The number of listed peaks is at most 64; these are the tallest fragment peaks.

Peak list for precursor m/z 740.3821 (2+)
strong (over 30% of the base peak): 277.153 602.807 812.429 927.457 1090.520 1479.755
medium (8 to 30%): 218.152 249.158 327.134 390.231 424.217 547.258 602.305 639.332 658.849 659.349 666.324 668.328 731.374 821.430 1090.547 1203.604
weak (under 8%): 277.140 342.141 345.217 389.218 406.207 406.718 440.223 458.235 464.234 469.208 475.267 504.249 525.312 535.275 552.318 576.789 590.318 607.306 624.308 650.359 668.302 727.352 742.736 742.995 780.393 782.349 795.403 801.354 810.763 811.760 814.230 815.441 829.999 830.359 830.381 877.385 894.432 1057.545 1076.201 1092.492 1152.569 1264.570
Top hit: YLIYDPYKNYK (0.99)
Formula: C73H102N14O19
Calculated mass: 1478.7446 Da
Bonds covered: 7 of 10
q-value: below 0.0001
Precursor neutral mass: 1478.750 Da
Residues the ladder does not order: P6-Y7, N9-K11
Peaks accounted for: y3 (424.217) | y4 (552.318) | y6 (812.429) | y6^2 (406.718) | y7 (927.457) | y7^2 (464.234) | y8 (1090.520) | y9 (1203.604) | y9^2 (602.305) | y10^2 (658.849) | b2 (277.153) | b5 (668.328) | y3-18 (406.207) | y6-17 (795.403) | b9-18 (1152.569) | b9-18^2 (576.789) | a2 (249.158) | prec-18^2 (731.374) | prec (1479.755) | int PYK (389.218) | int DPYK (504.249) | int PYKNY (666.324) | y10^2 iso1 (659.349)

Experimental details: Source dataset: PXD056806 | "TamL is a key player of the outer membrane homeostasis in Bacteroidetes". The sample derives from Flavobacterium johnsoniae. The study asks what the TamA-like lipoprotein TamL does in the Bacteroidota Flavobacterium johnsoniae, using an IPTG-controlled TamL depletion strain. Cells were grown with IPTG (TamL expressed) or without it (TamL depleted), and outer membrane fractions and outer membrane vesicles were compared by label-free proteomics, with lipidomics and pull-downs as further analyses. Recorded for this sample: medium: CYE medium. Proteins were proteolysed with trypsin. The spectra were recorded on timsTOF Pro.